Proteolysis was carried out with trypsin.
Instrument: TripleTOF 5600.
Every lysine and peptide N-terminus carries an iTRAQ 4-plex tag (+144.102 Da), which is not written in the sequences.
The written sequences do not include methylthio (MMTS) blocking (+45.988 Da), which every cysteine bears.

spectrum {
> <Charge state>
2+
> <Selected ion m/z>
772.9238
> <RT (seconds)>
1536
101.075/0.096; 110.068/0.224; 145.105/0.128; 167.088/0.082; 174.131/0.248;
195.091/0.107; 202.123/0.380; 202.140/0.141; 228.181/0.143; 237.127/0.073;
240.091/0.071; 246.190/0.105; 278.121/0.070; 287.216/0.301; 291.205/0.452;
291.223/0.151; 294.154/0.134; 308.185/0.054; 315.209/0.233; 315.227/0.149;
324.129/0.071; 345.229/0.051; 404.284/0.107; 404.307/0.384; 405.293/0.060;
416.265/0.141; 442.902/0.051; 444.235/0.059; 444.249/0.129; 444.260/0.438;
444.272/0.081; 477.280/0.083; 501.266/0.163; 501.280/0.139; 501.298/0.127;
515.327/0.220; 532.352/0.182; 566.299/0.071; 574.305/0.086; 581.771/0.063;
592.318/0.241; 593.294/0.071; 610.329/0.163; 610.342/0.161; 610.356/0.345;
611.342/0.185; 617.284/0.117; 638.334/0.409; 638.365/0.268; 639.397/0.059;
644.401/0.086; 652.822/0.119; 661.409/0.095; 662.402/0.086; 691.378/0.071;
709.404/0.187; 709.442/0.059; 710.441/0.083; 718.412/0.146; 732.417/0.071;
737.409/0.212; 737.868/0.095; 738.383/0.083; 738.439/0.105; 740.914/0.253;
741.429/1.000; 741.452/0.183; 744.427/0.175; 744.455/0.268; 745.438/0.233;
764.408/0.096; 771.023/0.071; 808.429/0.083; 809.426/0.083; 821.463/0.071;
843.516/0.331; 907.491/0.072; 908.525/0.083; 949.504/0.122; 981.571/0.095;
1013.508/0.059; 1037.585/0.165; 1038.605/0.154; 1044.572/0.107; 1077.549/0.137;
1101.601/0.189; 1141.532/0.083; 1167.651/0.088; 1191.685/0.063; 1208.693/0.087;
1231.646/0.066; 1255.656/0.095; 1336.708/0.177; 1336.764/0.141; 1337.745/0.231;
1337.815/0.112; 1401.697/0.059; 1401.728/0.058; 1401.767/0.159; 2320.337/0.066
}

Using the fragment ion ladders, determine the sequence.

In neutral form, the 2+ precursor at m/z 772.9238 has a mass of 1543.833 Da.

In the y series, reading runs from the C-terminus and begins at water plus a proton (19.018):
y2 404.307: +385.289 = a gap, perhaps K(+144.10) + L/I
y3 532.352: +128.045 = Q
y4 661.409: +129.057 = E
y5 808.429: +147.020 = M(+15.99)
y6 907.491: +99.062 = V
MH+ - last y ion: 637.35 = an unassigned stretch

b series from the N-terminal end, starting value H+ (1.007):
b2 315.209: +314.202 = a gap, perhaps A + V, or G + L/I, after taking off the terminal +144.10
b3 444.260: +129.051 = E
b4 501.280: +57.020 = G
b5 638.334: +137.054 = H
b6 737.409: +99.075 = V
b? 1141.532: +404.123 = an unassigned stretch
MH+ less water exceeds the last b ion by 385.30, corresponding to a gap, perhaps K(+144.10) + L/I

What the steps support is <gap 314.202>EGHVM(ox)EQ<gap 385.289>; they leave the rest open.

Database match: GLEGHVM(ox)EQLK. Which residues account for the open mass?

314.202 = (itraq4)-GL (calculated 314.208)
385.289 = LK(itraq4) (calculated 385.281)
Total: 1543.827 Da calculated, 1543.833 Da from the precursor.

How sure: confident, 99%
Annotated peaks: 404.307 is y(2), 532.352 is y(3), 661.409 is y(4), 808.429 is y(5), 907.491 is y(6), 1044.572 is y(7), 1101.601 is y(8), 315.209 is b(2), 444.260 is b(3), 501.280 is b(4), 638.334 is b(5), 737.409 is b(6), 1141.532 is b(9), 515.327 is y(3)-NH3, 1037.585 is y(8)-CH4SO, 1077.549 is b(9)-CH4SO, 287.216 is a(2), 416.265 is a(3), 610.342 is a(5), 764.408 is precursor-NH3++, 324.129 is internal EGH, 809.426 is y(5) 13C